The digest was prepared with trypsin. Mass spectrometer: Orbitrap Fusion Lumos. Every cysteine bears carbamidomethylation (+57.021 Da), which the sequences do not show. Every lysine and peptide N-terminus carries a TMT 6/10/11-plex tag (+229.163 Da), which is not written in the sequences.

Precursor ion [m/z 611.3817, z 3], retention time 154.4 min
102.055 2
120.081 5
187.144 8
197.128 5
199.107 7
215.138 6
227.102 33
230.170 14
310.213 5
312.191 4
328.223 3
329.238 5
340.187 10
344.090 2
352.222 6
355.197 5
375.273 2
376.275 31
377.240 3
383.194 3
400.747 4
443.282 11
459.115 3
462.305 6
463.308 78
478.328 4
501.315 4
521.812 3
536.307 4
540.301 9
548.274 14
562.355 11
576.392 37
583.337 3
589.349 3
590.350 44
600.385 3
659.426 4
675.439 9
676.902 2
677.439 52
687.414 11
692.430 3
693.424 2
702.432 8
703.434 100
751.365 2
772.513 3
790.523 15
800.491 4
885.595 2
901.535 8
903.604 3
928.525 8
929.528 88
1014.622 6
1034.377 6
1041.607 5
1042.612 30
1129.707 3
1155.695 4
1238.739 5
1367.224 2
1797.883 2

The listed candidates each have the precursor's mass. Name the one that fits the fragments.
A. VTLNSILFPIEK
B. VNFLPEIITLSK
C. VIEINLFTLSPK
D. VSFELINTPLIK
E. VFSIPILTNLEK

Option B. Matched b and y ions by option: 2 for A, 15 for B, 2 for C, 2 for D and 2 for E.

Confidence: 0.99
Fragment matches:
* 102.055 = immonium E
* 120.081 = immonium F
* 187.144 = IT-CO internal
* 197.128 = IT-H2O internal
* 199.107 = PE-CO internal
* 215.138 = IT internal
* 227.102 = PE internal
* 230.170 = cleaved tag
* 310.213 = IIT-H2O internal
* 328.223 = IIT internal
* 329.238 = b1
* 340.187 = LPE internal
* 376.275 = y1
* 443.282 = b2
* 463.308 = y2
* 562.355 = a3
* 576.392 = y3
* 590.350 = b3
* 659.426 = y4-H2O
* 675.439 = a4
* 677.439 = y4
* 703.434 = b4
* 772.513 = y5-H2O
* 790.523 = y5
* 800.491 = b5
* 885.595 = y6-H2O
* 901.535 = a6
* 903.604 = y6
* 929.528 = b6
* 1014.622 = a7
* 1042.612 = b7
* 1129.707 = y8
* 1155.695 = b8
* 1238.739 = b9-H2O